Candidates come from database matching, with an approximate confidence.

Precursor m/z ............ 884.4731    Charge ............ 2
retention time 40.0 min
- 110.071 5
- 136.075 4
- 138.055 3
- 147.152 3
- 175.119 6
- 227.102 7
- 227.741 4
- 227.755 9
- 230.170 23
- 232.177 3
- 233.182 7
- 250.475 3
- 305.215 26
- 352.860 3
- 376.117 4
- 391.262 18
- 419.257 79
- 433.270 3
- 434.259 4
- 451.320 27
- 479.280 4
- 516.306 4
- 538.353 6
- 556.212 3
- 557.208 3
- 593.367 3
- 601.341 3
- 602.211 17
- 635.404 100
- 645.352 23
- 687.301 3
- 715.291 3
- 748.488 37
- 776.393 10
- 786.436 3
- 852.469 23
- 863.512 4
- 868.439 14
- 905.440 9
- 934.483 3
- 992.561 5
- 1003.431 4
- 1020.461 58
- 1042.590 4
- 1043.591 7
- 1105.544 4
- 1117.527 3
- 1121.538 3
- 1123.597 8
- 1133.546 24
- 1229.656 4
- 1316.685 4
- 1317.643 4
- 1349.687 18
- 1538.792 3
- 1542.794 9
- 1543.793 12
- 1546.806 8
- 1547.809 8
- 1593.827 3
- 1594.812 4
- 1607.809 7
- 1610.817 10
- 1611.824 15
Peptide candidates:
1. (tmtpro)-NPEMEDLPSK(tmtpro)	firm, 99%
Modified residues: a TMTpro tag on the N-terminus and a TMTpro tag on K10 | Molecular formula: C64[13C]14H128N14[15N]4O25S | Explained intensity: 67% | Cleavages seen: 9 of 9 | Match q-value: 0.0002 | Source protein: Nuclear valosin-containing protein-like (NVL, O15381) | Residues: 500-509 | Taxon: Homo sapiens | Precursor neutral mass: 1766.932 Da | Stretches of unproven order: none
Assigned peaks:
227.102	PE internal
305.215	whole tag
376.117	MED internal
391.262	a1
419.257	b1
451.320	y1
516.306	b2
538.353	y2
602.211	PEMED internal
635.404	y3
645.352	b3
715.291	PEMEDL internal
748.488	y4
776.393	b4
863.512	y5
905.440	b5
992.561	y6
1003.431	b6-NH3
1020.461	b6
1105.544	a7
1123.597	y7
1133.546	b7
1317.643	b9
1349.687	y9

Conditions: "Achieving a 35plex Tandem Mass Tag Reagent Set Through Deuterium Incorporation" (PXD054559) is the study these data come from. Sampled organism(s): Homo sapiens. Experimental condition: material: cells. Proteolysis: trypsin. Ions fragmented via HCD.